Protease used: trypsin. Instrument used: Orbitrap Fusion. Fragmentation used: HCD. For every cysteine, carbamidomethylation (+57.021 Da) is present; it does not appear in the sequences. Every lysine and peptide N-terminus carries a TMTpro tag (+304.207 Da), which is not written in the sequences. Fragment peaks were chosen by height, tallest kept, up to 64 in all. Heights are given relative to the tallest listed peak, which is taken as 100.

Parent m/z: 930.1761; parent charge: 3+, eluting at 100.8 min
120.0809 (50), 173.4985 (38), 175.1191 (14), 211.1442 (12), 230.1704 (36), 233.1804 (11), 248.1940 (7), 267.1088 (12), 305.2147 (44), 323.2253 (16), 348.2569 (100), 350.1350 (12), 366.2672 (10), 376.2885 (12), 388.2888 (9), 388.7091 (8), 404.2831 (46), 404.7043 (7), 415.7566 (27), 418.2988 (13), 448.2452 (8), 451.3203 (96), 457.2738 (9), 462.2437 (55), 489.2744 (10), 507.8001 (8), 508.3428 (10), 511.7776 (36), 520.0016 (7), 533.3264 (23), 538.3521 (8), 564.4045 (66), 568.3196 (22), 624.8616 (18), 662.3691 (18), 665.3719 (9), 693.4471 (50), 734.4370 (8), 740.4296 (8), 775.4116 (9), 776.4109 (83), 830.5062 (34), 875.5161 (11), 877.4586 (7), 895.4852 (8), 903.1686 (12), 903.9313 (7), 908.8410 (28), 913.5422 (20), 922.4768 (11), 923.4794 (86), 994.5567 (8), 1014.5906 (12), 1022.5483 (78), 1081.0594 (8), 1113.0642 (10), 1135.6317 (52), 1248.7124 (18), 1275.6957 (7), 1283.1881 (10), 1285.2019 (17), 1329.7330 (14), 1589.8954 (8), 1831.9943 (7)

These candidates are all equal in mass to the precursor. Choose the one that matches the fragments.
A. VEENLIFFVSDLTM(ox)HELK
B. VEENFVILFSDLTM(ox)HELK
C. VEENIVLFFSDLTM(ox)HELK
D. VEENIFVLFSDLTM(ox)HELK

Select B (VEENFVILFSDLTM(ox)HELK).

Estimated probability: 99%
Peaks accounted for: y1+ 451.32, y2+ 564.40, y3+ 693.45, y4+ 830.51, y4++ 415.76, y5++ 489.27, b1+ 404.28, b2+ 533.33, b3+ 662.37, b4+ 776.41, b5+ 923.48, b6+ 1022.55, b7+ 1135.63, b8+ 1248.71, b16++ 1113.06, y5-CH4SO+ 913.54, y5-CH4SO++ 457.27, y6-CH4SO+ 1014.59, y9-CH4SO+ 1329.73, y11-CH4SO+ 1589.90, a1+ 376.29, a5+ 895.49, a6+ 994.56, prec-CH4SO+++ 908.84, int(HE) 267.11, int(FSD) 350.14, Imm-F 120.08, whole tag 305.21